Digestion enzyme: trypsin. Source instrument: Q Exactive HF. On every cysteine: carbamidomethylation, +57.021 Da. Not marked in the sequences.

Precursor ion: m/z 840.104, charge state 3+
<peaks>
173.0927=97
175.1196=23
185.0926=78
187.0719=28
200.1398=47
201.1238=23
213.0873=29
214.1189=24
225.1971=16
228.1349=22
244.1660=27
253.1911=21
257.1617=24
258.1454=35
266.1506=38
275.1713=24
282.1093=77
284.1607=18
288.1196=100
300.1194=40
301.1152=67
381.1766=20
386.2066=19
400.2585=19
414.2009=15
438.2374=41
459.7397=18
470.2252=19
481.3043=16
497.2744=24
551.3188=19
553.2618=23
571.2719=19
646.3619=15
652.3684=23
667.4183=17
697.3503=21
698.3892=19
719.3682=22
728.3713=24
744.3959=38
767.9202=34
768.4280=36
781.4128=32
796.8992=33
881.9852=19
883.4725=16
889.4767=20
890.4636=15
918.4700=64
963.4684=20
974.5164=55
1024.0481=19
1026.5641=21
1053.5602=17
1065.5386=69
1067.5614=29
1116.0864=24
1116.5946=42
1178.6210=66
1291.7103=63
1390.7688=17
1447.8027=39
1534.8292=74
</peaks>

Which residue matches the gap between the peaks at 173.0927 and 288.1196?
Spacing 115.0269 -> aspartate (D), residue mass 115.0269.

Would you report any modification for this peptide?
No reportable modification.

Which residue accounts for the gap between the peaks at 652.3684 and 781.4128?
The peaks are 129.0444 apart, matching glutamate (E) with residue mass 129.0426.

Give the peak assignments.
275.1713 y2 +QK | 438.2374 y3 +Y | 551.3188 y4 +L | 652.3684 y5 +T | 781.4128 y6 +E | 918.4700 y7 +H | 459.7397 y7(2+) | 1065.5386 y8 +F | 1178.6210 y9 +L | 1291.7103 y10 +I | 646.3619 y10(2+) | 1390.7688 y11 +V | 1447.8027 y12 +G | 1534.8292 y13 +S | 767.9202 y13(2+) | 974.5164 y17(2+) | 1024.0481 y18(2+) +V | 1067.5614 y19(2+) +S | 1116.0864 y20(2+) +P | 744.3959 y20(3+) | 173.0927 b2 +TA | 288.1196 b3 +D | 571.2719 b6 +PSV | 257.1617 y2-18 | 258.1454 y2-17 | 553.2618 b6-18 | 185.0926 internal PS | 187.0719 internal AD | 200.1398 internal NI-28 | 201.1238 internal IS | 213.0873 internal DP | 228.1349 internal NI | 266.1506 internal PSV-18 | 282.1093 internal DPS-18 | 284.1607 internal PSV | 300.1194 internal DPS | 301.1152 internal GEN | 414.2009 internal GENI | 470.2252 internal PSVGE | 768.4280 y13(2+) isotope | 1116.5946 y20(2+) isotope

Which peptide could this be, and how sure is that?
TADPSVGENISGVILFHETLYQK
P(correct): 0.99
Other contenders: none close